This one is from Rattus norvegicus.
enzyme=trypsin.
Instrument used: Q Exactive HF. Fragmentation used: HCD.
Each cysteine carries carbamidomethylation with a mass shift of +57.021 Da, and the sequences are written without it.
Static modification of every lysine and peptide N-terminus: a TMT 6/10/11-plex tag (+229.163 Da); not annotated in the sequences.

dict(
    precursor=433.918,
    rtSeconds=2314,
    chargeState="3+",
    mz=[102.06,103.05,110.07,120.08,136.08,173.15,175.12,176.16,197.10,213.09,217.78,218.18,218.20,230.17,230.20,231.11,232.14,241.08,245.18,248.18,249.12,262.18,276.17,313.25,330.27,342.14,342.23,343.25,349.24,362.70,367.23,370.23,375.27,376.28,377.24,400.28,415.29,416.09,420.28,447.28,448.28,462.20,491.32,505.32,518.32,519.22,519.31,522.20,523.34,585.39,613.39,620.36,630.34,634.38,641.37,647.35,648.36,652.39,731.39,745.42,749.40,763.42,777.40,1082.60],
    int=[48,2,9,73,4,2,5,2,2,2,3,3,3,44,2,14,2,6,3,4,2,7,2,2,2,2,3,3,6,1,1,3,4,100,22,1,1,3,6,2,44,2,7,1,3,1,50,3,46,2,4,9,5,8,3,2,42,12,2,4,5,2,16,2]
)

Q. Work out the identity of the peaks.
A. y1 +K = 376.28; y2 +F = 523.34; y2²⁺ = 262.18; y3 +E = 652.39; b1 +F = 377.24; b2 +A = 448.28; b3 +A = 519.31; b4 +E = 648.36; b5 +E = 777.40; y3-H2O = 634.38; y4-H2O = 763.42; a1 = 349.24; a2 = 420.28; a3 = 491.32; a4 = 620.36; a5 = 749.40; immonium E = 102.06; immonium F = 120.08; tag ion = 230.17

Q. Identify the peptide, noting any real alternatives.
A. FAAEEFK - 98%

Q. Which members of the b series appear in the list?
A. b1, b2, b3, b4 and b5.

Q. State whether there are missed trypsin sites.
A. No missed cleavages.

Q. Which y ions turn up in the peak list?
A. y1, y2 and y3.